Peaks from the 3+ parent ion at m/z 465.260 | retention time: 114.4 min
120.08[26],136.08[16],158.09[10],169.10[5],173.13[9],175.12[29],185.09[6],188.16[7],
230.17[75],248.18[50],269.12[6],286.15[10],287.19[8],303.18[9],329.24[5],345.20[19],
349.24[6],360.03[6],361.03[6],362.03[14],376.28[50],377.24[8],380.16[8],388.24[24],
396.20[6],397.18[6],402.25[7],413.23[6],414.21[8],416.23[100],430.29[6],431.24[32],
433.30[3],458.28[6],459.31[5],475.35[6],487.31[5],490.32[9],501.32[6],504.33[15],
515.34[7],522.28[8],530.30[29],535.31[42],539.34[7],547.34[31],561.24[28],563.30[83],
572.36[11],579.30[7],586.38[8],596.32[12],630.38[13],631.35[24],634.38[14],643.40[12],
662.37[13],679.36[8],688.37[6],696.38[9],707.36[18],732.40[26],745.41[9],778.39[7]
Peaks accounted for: imm. F at 120.08, y1-NH3 at 158.09, y1 at 175.12, intact tag at 230.17, y2-NH3 at 286.15, b1 at 287.19, y2 at 303.18, a2 at 388.24, y3-H2O at 413.23, y3-NH3 at 414.21, b2 at 416.23, y3 at 431.24, y4 at 530.30, a3 at 535.31, b3 at 563.30, y5 at 631.35, a4 at 634.38, b4 at 662.37, y6 at 732.40, b5-H2O at 745.41
Call: (+229.16)-GEFVTTVQQR (0.99)
Modified residues: a TMT 6/10/11-plex tag on the N-terminus
Formula: C58[13C]4H101N16[15N]O19
Theoretical neutral mass: 1392.7564 Da
Explained intensity: 54%
Cleavages seen: 9 of 9
Residues the ladder does not order: none

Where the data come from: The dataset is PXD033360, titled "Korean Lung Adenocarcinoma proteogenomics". Source organism: Homo sapiens. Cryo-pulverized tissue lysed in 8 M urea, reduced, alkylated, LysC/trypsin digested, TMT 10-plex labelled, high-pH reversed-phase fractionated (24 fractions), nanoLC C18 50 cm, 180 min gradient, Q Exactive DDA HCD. Sample conditions: material: lung tissue; clinical group: never-smoker lung adenocarcinoma without EGFR or ALK alteration; extract: tryptic peptides, high-pH reversed-phase fraction, global proteome; fraction: 16. The protease used was trypsin. Instrument and fragmentation method: Q Exactive, HCD.